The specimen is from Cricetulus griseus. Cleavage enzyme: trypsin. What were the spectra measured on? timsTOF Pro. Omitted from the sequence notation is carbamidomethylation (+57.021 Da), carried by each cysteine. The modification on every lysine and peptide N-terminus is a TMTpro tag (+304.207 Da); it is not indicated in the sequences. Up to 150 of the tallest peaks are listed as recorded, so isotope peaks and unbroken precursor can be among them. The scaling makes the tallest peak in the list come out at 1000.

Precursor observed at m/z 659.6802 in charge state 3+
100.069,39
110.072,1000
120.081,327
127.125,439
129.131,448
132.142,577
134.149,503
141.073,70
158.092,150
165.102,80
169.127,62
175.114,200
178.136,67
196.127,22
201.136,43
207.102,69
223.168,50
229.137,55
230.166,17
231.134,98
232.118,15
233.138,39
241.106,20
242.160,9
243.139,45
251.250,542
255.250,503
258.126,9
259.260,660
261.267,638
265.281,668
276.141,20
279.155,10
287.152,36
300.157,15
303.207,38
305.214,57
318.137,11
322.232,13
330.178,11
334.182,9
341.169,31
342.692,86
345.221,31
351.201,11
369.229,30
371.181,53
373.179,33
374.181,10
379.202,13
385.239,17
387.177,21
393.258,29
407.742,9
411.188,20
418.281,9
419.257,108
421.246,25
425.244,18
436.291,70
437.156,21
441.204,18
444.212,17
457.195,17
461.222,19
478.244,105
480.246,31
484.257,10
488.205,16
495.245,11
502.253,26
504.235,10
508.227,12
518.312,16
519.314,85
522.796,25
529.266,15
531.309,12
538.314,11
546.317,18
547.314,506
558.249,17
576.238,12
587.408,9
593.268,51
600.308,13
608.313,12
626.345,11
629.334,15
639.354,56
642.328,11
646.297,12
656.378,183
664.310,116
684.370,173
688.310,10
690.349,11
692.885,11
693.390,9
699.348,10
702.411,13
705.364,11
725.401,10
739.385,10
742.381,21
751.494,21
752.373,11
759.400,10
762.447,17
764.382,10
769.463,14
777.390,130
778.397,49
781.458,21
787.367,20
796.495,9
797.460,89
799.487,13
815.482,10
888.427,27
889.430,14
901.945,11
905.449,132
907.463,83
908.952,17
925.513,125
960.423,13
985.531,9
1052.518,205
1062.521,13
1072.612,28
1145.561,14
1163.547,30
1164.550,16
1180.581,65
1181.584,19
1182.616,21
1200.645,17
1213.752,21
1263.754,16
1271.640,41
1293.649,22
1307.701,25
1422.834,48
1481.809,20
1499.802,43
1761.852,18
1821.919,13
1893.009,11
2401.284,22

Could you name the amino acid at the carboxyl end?
Arginine (R).

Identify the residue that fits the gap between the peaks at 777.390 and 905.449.
A gap of 128.059 fits glutamine (Q), residue mass 128.059.

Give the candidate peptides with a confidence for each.
NQHLQFQLADMATR
Confidence in the match: 99%

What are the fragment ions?
110.072 → Imm-H
120.081 → Imm-F
127.125 → reporter
129.131 → reporter
132.142 → reporter
134.149 → reporter
158.092 → y1-NH3
165.102 → y3-H2O^2+
300.157 → internal LAD
305.214 → intact tag
330.178 → y3-NH3
334.182 → b3-NH3^2+
342.692 → b3^2+
419.257 → b1
461.222 → y4-NH3
478.244 → y4
519.314 → a2
547.314 → b2
576.238 → y5-NH3
593.268 → y5
646.297 → y6-H2O
656.378 → a3
664.310 → y6
684.370 → b3
692.885 → b9^2+
693.390 → b9^2+ 13C
769.463 → a4
777.390 → y7
778.397 → y7 13C
797.460 → b4
888.427 → y8-NH3
889.430 → y8-NH3 13C
901.945 → b13^2+
905.449 → y8
925.513 → b5
1052.518 → y9
1163.547 → y10-NH3
1164.550 → y10-NH3 13C
1180.581 → y10
1181.584 → y10 13C
1182.616 → b7-H2O
1200.645 → b7
1293.649 → y11
1481.809 → b10-H2O
1499.802 → b10

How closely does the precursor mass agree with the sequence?
theoretical_mz=659.6814; error=-1.8 ppm.